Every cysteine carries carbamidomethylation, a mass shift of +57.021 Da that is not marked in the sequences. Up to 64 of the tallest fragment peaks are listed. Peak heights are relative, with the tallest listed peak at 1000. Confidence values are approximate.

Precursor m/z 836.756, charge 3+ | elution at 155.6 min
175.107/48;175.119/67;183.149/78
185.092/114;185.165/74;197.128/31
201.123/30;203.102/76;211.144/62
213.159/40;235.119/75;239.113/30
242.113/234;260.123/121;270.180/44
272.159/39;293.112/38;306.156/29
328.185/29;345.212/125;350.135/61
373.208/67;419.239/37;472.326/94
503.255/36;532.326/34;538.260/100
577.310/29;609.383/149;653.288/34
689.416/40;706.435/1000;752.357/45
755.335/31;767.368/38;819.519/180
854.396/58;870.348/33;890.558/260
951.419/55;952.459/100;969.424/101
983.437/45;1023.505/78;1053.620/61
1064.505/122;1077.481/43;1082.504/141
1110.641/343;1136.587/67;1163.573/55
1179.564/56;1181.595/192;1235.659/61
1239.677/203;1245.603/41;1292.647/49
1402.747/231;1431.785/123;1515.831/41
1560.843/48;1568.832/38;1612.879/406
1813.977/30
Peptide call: (ac)-MESGSAVHVHPVVLASIVDAYER
Estimated probability: 90%
Elemental formula: C110H174N30O35S | Calculated mass: 2507.2479 Da | Intensity explained: 12% | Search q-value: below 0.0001 | Neutral mass: 2507.246 Da | Order taken from the database: M1-V9, P11-V12, S16-I17, A20-E22
Annotated peaks: 1431.785: y13, 952.459: y8, 538.260: y4, 1023.505: y9, 1136.587: y10, 175.119: y1, 1235.659: y11, 752.357: y6, 1077.481: b10, 1568.832: y14, 503.255: y9-18(2+), 653.288: y5

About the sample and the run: The sample originates from Schistosoma mansoni. Experimental condition: material: male posterior third (back end); time: adult, 45 days after mouse infection; sex: male. Protease for the digest: trypsin.